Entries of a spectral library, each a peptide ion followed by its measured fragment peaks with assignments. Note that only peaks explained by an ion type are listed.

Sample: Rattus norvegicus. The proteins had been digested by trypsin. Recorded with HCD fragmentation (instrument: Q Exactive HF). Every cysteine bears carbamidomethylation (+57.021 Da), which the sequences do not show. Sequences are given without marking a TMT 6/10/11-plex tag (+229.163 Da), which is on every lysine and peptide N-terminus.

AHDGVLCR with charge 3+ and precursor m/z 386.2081
110.0718	999	imm H
112.0875	112	imm R-NH3
158.0932	120	y1-NH3
175.1192	607	y1
219.6373	240	b2++
230.1708	435	whole tag
277.1503	235	b3++
301.2086	201	b1
305.6613	268	b4++
318.1237	61	y2-NH3
335.1480	123	y2
438.2696	114	b2
448.2343	342	y3
547.3022	71	y4
610.3162	84	b4
719.3530	85	y6
ID confidence: 99%

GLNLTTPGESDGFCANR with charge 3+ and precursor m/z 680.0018
175.1195	383	y1
230.1706	999	whole tag
284.1237	149	internal-PGE
514.3178	468	b3
520.2324	127	y4
605.2540	168	y11++
627.4067	286	b4
710.4417	219	b5-H2O
724.3124	230	y6
728.4557	255	b5
811.4882	146	b6-H2O
829.4945	337	b6
839.3394	135	y7
926.3800	231	y8
1112.4453	188	y10
1209.4948	336	y11
ID confidence: 98%

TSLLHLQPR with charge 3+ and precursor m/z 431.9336
110.0718	999	imm H
112.0873	117	imm R-NH3
158.0904	93	y1-NH3
175.1194	550	y1
230.1707	518	whole tag
272.1693	58	y2
325.6874	105	y5++
391.2389	77	b5++
400.2305	110	y3
418.2496	132	b2
513.3144	389	y4
531.3324	362	b3
644.4174	314	b4
650.3708	152	y5
ID confidence: 99%

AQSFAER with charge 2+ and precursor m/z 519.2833
101.0712	41	imm Q
102.0553	62	imm E
112.0869	166	imm R-NH3
120.0811	176	imm F
158.0931	194	y1-NH3
175.1193	999	y1
230.1698	360	whole tag
273.2117	96	a1
287.1332	78	y2-NH3
301.2067	151	b1
358.1716	48	y3-NH3
429.2652	124	b2
498.2813	45	b3-H2O
510.2733	131	parent-H2O++
516.2991	248	b3
522.2628	52	y4
609.2881	71	y5
663.3682	233	b4
734.4026	248	b5
737.3502	86	y6
863.4403	265	b6
ID confidence: 99%